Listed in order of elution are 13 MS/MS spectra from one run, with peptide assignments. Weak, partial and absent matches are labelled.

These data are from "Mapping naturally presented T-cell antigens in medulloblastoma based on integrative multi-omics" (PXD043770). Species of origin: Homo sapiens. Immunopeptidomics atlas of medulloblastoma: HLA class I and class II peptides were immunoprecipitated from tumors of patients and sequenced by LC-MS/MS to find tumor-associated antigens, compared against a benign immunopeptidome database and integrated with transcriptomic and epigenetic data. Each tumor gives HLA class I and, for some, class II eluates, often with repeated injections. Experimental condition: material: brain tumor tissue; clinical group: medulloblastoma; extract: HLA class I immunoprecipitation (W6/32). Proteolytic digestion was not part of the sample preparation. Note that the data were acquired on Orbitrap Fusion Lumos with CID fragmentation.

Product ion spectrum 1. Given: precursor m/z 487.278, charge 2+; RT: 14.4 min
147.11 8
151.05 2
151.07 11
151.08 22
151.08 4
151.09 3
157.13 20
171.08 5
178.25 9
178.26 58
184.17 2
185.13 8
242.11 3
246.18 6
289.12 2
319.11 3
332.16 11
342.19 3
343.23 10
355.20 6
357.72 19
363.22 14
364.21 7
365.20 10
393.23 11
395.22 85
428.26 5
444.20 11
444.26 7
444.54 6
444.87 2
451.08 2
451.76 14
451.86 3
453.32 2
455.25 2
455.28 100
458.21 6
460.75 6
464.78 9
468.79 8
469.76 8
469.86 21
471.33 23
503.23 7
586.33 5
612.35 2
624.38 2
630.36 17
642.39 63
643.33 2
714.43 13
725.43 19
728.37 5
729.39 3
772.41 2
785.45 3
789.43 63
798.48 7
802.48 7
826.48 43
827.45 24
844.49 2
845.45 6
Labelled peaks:
- y1, 147.11
- a2, 157.13
- b2, 185.13
- y2, 246.18
- int(M[Oxidation]GN), 319.11
- b3, 332.16
- y7-CH4SO++, 363.22
- y7++, 395.22
- y8++, 451.76
- y4-H2O, 453.32
- parent-CH4SO++, 455.28
- y4, 471.33
- b5, 503.23
- y6, 642.39
- y7-CH4SO, 725.43
- b7, 728.37
- y7, 789.43
Sequence: AIM[Oxidation]GNPKVK
Certainty: very strong
Bond coverage: 6 of 8
Precursor neutral mass: 972.541 Da

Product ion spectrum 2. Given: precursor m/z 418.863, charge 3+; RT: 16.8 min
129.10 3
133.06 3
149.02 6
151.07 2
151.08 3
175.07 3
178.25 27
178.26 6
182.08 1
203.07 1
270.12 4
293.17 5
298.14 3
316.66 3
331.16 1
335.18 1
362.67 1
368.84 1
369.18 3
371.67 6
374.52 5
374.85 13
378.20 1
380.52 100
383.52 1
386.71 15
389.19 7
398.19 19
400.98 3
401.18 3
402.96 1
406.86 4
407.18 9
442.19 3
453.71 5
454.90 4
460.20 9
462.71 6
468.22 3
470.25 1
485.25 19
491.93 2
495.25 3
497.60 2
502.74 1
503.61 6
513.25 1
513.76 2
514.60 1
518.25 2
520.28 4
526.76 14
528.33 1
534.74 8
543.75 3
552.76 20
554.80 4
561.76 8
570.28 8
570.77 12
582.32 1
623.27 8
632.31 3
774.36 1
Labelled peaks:
- y1, 133.06
- a2, 175.07
- b2, 203.07
- y2, 270.12
- y5++, 316.66
- b3, 331.16
- y9+++, 380.52
- y6-H2O++, 389.19
- y6++, 398.19
- b4-H2O, 442.19
- y7-H2O++, 453.71
- b4, 460.20
- y7++, 462.71
- y4-NH3, 468.22
- y4, 485.25
- y8-NH3++, 518.25
- y8++, 526.76
- b9-H2O++, 552.76
- b9++, 561.76
- y9++, 570.28
- b5, 623.27
- y5, 632.31
Sequence: DSKEYFSKHN
Certainty: very strong
Bond coverage: 8 of 9
Precursor neutral mass: 1253.567 Da

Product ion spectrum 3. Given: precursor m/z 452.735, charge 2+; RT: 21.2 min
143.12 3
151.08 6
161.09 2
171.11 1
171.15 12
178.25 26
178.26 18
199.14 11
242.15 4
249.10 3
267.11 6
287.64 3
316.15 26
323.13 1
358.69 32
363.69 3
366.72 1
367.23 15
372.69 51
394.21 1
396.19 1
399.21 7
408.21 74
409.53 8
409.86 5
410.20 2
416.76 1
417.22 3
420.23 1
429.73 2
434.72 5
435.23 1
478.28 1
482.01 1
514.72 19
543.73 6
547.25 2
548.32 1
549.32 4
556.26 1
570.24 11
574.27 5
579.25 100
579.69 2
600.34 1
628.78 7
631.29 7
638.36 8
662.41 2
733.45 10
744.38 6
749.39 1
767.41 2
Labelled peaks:
- y2, 161.09
- int(GIA), 242.15
- b2-H2O, 249.10
- b2, 267.11
- b5++, 287.64
- b6++, 316.15
- b7-H2O++, 363.69
- b7++, 372.69
- b8-H2O++, 399.21
- b8++, 408.21
- b5-H2O, 556.26
- b5, 574.27
- b6, 631.29
- y7, 638.36
- b7, 744.38
- y8-H2O, 749.39
- y8, 767.41
Sequence: HEIGHGIAA
Certainty: very strong
Bond coverage: 6 of 8
Precursor neutral mass: 903.455 Da

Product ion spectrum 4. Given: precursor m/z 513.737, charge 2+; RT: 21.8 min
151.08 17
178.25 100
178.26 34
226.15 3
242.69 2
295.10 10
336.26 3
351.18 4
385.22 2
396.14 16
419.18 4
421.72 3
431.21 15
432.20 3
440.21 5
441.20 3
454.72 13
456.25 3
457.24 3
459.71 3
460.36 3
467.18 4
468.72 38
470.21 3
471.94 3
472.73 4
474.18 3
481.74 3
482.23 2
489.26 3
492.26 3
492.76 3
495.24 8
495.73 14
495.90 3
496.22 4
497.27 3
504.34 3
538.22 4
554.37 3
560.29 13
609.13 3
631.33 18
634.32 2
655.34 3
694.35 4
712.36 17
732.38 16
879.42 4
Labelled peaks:
- y2, 295.10
- y3, 396.14
- b8-H2O++, 431.21
- b8++, 440.21
- y4, 467.18
- b4, 489.26
- y5, 538.22
- b5, 560.29
- b6, 631.33
- b7, 732.38
- b8, 879.42
Sequence: RFGQAATM[Oxidation]E
Certainty: very strong
Bond coverage: 5 of 8
Precursor neutral mass: 1025.459 Da

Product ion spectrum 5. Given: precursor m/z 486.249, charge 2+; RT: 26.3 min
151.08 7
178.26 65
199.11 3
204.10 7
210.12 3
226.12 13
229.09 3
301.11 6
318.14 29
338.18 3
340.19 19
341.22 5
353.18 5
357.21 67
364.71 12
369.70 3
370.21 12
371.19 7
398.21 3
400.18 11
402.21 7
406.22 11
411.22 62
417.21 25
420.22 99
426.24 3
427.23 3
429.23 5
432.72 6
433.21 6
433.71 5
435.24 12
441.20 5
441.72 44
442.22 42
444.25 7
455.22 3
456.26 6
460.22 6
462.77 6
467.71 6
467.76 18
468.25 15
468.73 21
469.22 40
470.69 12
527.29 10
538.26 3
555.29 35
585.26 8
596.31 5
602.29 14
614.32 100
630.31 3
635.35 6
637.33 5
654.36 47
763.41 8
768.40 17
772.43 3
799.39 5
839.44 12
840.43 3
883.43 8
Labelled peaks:
- y2, 204.10
- y3-NH3, 301.11
- y3, 318.14
- b3-NH3, 353.18
- b3, 370.21
- y4-NH3, 400.18
- y4, 417.21
- b4, 427.23
- a5, 527.29
- b5-NH3, 538.26
- b5, 555.29
- y6-NH3, 585.26
- y6, 602.29
- b6-NH3, 637.33
- b6, 654.36
- b7, 768.40
Sequence: QQIGQVNNA
Certainty: very strong
Bond coverage: 5 of 8
Precursor neutral mass: 970.483 Da

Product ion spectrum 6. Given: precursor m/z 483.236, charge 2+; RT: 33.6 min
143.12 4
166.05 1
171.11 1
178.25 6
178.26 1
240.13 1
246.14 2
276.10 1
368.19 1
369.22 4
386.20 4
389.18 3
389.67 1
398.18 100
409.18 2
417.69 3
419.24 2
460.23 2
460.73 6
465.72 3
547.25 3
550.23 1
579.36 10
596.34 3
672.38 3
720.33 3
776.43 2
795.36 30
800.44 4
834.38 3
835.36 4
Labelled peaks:
- a2, 143.12
- b2, 171.11
- y2, 246.14
- y7-H2O++, 389.18
- y7-NH3++, 389.67
- y7++, 398.18
- b8-NH3++, 409.18
- b8++, 417.69
- int(PEHAD), 550.23
- b7, 720.33
- y7, 795.36
- b8, 834.38
Sequence: GIPEHADNL
Certainty: strong
Bond coverage: 3 of 8
Precursor neutral mass: 964.457 Da

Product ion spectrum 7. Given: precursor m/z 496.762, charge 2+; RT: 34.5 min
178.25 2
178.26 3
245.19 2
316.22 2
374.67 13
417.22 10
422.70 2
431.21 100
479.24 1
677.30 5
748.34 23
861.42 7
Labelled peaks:
- y2, 245.19
- y3, 316.22
- b7++, 374.67
- b8-NH3++, 422.70
- b8++, 431.21
- b6, 677.30
- b7, 748.34
- b8, 861.42
Sequence: HPDQAQAIL
Certainty: strong
Bond coverage: 3 of 8
Precursor neutral mass: 991.509 Da

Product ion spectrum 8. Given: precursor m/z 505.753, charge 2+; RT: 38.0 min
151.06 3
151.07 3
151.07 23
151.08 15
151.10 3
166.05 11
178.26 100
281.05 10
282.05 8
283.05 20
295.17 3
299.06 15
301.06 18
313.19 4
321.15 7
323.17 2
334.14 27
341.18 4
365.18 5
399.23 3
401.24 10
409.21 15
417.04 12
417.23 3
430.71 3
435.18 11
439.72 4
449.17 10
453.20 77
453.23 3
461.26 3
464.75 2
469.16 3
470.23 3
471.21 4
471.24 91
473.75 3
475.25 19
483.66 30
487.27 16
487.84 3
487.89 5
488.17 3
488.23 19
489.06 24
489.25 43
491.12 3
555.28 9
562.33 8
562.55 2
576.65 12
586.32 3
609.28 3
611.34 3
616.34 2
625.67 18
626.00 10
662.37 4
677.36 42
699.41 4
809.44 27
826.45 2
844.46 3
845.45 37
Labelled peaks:
- y1, 166.05
- y3, 334.14
- y4, 449.17
- parent-CH4SO++, 473.75
- b5, 562.33
- b6, 677.36
- b8, 845.45
Sequence: LPTHLDPAM[Oxidation]
Certainty: strong
Bond coverage: 3 of 8
Precursor neutral mass: 1009.491 Da

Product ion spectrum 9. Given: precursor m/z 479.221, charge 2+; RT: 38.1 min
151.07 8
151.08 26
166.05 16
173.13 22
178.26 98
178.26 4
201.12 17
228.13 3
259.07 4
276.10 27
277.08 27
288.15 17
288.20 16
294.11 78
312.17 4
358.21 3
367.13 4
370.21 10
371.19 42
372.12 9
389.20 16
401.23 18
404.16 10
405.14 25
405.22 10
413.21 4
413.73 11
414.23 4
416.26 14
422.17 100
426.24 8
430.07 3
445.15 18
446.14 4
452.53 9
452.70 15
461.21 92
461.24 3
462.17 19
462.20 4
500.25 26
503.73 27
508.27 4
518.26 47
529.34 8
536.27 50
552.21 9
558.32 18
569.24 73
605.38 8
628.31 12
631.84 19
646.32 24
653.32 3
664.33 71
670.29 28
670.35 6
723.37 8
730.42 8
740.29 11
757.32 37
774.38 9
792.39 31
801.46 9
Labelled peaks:
- y1, 166.05
- a2, 173.13
- b2, 201.12
- y2-H2O, 276.10
- y2-NH3, 277.08
- b3, 288.15
- y2, 294.11
- b4-H2O, 371.19
- b4, 389.20
- y3-H2O, 404.16
- y3-NH3, 405.14
- y3, 422.17
- a5, 508.27
- b5-H2O, 518.26
- b5, 536.27
- y4-NH3, 552.21
- y4, 569.24
- b6-H2O, 646.32
- b6, 664.33
- y5, 670.29
- y6-NH3, 740.29
- y6, 757.32
- b7-H2O, 774.38
- b7, 792.39
Sequence: SLSTFQQM[Oxidation]
Certainty: very strong
Bond coverage: 6 of 7
Precursor neutral mass: 956.427 Da

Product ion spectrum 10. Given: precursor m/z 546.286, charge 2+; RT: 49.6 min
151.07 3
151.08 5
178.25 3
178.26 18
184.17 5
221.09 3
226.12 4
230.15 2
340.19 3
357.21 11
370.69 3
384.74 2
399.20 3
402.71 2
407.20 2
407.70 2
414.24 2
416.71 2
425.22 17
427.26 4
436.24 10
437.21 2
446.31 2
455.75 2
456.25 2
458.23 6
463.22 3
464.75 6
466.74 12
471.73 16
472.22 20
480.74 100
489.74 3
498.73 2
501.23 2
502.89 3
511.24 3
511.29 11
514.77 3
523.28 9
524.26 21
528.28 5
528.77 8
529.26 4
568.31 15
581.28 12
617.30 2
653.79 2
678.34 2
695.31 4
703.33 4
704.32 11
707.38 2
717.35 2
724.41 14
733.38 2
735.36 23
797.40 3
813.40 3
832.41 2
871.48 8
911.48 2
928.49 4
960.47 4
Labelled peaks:
- b2, 221.09
- int(PQ), 226.12
- y3-NH3, 340.19
- y3, 357.21
- b8-H2O++, 407.70
- y4, 414.24
- b8++, 416.71
- y8++, 436.24
- y9++, 464.75
- b9-H2O++, 471.73
- b9-NH3++, 472.22
- b9++, 480.74
- y5, 511.29
- b4, 524.26
- y6, 568.31
- b5, 581.28
- b6, 678.34
- y7-NH3, 707.38
- b7-H2O, 717.35
- y7, 724.41
- b7, 735.36
- b8, 832.41
- y8, 871.48
- y9-NH3, 911.48
- y9, 928.49
- b9, 960.47
Sequence: YGFRGPGPQL
Certainty: very strong
Bond coverage: 9 of 9
Precursor neutral mass: 1090.557 Da

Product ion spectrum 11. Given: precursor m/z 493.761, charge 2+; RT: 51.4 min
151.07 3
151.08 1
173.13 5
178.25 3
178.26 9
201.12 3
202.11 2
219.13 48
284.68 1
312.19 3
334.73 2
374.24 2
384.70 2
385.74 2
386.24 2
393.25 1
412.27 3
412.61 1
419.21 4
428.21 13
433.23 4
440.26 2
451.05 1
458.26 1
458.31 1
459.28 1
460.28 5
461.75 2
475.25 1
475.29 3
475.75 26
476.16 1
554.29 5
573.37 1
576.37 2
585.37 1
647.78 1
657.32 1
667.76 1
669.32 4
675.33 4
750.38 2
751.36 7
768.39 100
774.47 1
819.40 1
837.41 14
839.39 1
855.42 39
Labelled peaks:
- y2-H2O, 201.12
- y2, 219.13
- b3, 312.19
- y7-H2O, 657.32
- y7, 675.33
- b8-H2O, 750.38
- b8-NH3, 751.36
- b8, 768.39
- b9-H2O, 837.41
- b9, 855.42
Sequence: ITPSPSGQSI
Certainty: very weak
Not ruled out: LSVQDQPSL - very weak; LSVQDPQSL - very weak
Precursor neutral mass: 985.507 Da

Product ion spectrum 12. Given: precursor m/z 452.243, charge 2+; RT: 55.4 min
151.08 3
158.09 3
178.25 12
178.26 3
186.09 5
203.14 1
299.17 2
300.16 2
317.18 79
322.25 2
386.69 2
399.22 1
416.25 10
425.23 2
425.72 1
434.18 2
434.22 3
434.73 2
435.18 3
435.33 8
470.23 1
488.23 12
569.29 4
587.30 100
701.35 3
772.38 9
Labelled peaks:
- int(NA-CO), 158.09
- int(NA), 186.09
- y2, 203.14
- y3-H2O, 299.17
- y3-NH3, 300.16
- y3, 317.18
- y4-NH3, 399.22
- y4, 416.25
- b5-H2O, 470.23
- b5, 488.23
- b6-H2O, 569.29
- b6, 587.30
- b7, 701.35
- b8, 772.38
Sequence: ATSDLVNAI
Certainty: very strong
Bond coverage: 4 of 8
Precursor neutral mass: 902.471 Da

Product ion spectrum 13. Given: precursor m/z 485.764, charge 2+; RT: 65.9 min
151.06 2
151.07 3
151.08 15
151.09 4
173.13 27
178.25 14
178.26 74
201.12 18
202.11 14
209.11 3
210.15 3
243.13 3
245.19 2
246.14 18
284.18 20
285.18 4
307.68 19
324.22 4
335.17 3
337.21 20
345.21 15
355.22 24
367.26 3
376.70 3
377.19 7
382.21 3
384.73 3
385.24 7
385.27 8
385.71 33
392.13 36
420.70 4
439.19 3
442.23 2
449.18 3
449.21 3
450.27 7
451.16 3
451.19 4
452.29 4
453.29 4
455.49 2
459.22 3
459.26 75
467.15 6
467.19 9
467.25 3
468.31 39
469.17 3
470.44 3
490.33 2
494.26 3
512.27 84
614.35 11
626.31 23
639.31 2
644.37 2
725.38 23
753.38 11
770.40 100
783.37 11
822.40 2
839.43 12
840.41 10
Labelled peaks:
- a2, 173.13
- b2, 201.12
- y2, 246.14
- y3, 345.21
- y4-NH3, 442.23
- y4, 459.26
- b5-H2O, 494.26
- b5, 512.27
- b6, 626.31
- int(PDVNVN), 639.31
- b7, 725.38
- y7-NH3, 753.38
- y7, 770.40
- b8-NH3, 822.40
- b8, 839.43
Sequence: SIPDVNVNL
Certainty: very strong
Bond coverage: 5 of 8
Precursor neutral mass: 969.513 Da